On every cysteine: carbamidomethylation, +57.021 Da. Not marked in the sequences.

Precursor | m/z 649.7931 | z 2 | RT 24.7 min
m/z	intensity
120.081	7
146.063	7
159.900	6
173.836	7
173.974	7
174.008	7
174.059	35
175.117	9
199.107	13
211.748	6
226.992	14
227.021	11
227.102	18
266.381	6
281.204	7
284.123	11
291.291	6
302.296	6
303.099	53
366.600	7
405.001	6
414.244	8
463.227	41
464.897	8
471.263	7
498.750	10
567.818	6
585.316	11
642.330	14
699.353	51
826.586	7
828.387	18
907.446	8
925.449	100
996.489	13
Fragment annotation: 175.12 -> y1, 414.24 -> y4, 471.26 -> y5, 585.32 -> y7, 642.33 -> y8, 699.35 -> y9, 828.39 -> y10, 925.45 -> y11, 463.23 -> y11(2+), 996.49 -> y12, 498.75 -> y12(2+), 174.06 -> b1, 303.10 -> b2, 907.45 -> y11-18, 146.06 -> a1, 199.11 -> int. PE-28, 227.10 -> int. PE, 284.12 -> int. PEG
Best candidate: [Acetyl]-MEAPEGGGGGPAAR
Confidence: very high
Precursor error: -0.3 ppm
Matched intensity: 77%
Bonds covered: 10 of 13

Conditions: The material is from Homo sapiens. Digested with trypsin. Spectra were recorded on Orbitrap Exploris 480 using HCD fragmentation.